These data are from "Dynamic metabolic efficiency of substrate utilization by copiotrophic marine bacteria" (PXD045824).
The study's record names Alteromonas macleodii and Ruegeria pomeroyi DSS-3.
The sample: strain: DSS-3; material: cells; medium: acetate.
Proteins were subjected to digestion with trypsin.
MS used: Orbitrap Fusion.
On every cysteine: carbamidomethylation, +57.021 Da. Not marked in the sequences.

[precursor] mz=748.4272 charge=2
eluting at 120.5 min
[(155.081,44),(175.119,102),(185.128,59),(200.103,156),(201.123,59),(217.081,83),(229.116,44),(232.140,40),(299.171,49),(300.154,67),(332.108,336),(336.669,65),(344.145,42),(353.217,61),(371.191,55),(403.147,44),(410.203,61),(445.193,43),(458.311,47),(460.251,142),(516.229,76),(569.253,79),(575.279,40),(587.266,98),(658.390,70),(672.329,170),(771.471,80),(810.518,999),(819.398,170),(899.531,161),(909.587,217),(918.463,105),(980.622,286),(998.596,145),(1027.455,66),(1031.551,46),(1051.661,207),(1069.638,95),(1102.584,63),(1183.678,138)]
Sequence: TDDLAAVPLAALVAR (99%)
Modifications: none | Elemental formula: C66H114N18O21 | Theoretical neutral mass: 1494.8406 Da | Error: -0.5 ppm | Matched intensity: 60% | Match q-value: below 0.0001 | Protein: Beta-ketoadipyl-CoA thiolase (SPO0758, Q5LVE4) | Precursor neutral mass: 1494.840 Da | Residues whose order the peaks leave open: T1-D2, P8-A11, L12-A14
Fragment assignments: 175.12 is y1 | 458.31 is y4 | 810.52 is y8 | 909.59 is y9 | 980.62 is y10 | 1051.66 is y11 | 217.08 is b2 | 332.11 is b3 | 445.19 is b4 | 516.23 is b5 | 587.27 is b6 | 569.25 is b6-H2O | 185.13 is internal-LA | 201.12 is internal-DL-CO | 229.12 is internal-DL | 300.15 is internal-DLA | 344.15 is internal-DDL | 353.22 is internal-PLAA | 371.19 is internal-DLAA
Probably co-isolated: GAALNAVQIAELLGR, 2+, precursor 748.43. Ions: 200.10 is b3 | 232.14 is y2 | 658.39 is y6 | 771.47 is y7 | 899.53 is y8 | 998.60 is y9 | 1069.64 is y10 | 1183.68 is y11